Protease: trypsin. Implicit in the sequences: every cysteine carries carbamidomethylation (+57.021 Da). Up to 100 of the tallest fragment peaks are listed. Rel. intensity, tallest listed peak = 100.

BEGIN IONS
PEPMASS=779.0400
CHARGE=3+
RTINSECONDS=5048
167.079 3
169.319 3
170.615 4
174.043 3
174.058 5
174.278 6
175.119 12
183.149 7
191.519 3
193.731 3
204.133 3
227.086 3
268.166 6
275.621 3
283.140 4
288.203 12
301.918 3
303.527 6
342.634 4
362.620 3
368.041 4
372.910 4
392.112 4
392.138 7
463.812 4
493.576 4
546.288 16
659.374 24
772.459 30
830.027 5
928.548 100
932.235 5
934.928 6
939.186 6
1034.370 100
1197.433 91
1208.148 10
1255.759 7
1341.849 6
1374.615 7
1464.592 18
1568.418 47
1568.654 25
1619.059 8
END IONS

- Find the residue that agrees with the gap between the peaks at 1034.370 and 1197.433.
  A residue mass of 163.063, that of tyrosine (Y), matches the observed gap of 163.063.

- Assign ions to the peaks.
  175.119 → y1 +R
288.203 → y2 +L
546.288 → y4 +EE
659.374 → y5 +I
772.459 → y6 +L
928.548 → y8 +GV
174.058 → b1 +[Acetyl]-M
1034.370 → b8
1197.433 → b9 +Y
1464.592 → b12 +PIG
268.166 → internal-PIG

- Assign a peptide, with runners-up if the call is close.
  [Acetyl]-MESERDEDYPIGVLIEELR (prob. 99%)